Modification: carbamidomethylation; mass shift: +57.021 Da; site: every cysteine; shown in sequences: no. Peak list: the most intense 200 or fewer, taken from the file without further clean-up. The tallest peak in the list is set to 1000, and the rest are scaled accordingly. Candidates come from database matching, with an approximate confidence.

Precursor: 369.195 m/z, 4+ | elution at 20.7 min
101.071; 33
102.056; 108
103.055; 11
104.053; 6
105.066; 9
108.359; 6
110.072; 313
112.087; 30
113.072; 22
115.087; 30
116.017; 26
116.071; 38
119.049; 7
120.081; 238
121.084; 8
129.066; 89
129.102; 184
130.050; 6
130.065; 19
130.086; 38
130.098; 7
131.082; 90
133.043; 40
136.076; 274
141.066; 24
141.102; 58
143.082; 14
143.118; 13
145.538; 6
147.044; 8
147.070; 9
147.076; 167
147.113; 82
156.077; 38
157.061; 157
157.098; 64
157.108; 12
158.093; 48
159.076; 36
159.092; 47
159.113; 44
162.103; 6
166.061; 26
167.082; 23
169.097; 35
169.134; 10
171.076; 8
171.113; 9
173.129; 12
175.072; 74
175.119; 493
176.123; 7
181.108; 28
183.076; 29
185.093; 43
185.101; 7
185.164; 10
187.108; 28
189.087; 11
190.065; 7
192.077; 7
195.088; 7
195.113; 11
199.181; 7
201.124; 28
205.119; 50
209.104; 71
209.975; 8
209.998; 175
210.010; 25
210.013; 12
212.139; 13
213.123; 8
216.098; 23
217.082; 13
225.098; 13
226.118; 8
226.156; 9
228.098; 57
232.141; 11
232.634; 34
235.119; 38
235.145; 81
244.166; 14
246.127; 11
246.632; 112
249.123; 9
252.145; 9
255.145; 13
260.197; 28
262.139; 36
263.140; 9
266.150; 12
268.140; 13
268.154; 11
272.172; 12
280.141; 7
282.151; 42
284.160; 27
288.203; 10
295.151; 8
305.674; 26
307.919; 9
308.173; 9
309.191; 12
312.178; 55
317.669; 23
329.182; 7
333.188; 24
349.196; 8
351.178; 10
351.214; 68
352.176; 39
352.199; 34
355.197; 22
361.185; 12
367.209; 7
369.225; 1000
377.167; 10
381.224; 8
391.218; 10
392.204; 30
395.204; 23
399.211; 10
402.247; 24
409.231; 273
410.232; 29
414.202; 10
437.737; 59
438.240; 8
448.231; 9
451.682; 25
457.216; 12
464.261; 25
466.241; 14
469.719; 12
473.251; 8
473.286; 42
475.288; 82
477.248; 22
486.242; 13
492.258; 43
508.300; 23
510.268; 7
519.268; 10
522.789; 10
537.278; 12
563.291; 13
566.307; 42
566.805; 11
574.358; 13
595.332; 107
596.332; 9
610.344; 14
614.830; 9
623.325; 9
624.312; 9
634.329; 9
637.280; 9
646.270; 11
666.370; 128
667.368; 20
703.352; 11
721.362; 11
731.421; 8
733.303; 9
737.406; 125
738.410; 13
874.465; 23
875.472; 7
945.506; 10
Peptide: SSAPSVAHAASVPHR 99%
Calculated monoisotopic mass: 1472.7484 Da | Precursor neutral mass: 1472.751 Da | Stretches of unproven order: none
Peak identities: 110.07: imm(H), 112.09: imm(R-17), 147.08: a2, 157.06: b2-18, 157.11: y1-18, 158.09: y1-17, 175.07: b2, 175.12: y1, 176.12: y1 13C, 205.12: y3(2+), 228.10: b3-18, 266.15: internal PSV-18, 280.14: internal AHA, 284.16: internal PSV, 295.15: y2-17, 307.92: y12(4+), 308.17: internal VAH, 312.18: y2, 329.18: internal AASV, 351.18: internal AHAA, 355.20: internal APSV, 391.22: y3-18, 392.20: y3-17, 395.20: internal SVAH, 409.23: y3, 410.23: y3 13C, 437.74: y8(2+), 438.24: y8(2+) 13C, 473.25: y9(2+), 492.26: internal PSVAH, 508.30: y4, 522.79: y10(2+), 563.29: internal PSVAHA, 566.31: y11(2+), 566.81: y11(2+) 13C, 595.33: y5, 596.33: y5 13C, 614.83: y12(2+), 666.37: y6, 667.37: y6 13C, 737.41: y7, 738.41: y7 13C, 874.47: y8, 875.47: y8 13C, 945.51: y9

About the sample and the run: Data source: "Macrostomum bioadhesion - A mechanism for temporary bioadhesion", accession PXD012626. The sample was sourced from Macrostomum lignano. Recorded for this sample: strain: DV1; material: tail tissue; extract: deglycosylated. The peptides result from digestion with trypsin. The mass spectrometer used was Q Exactive, with HCD as the fragmentation method.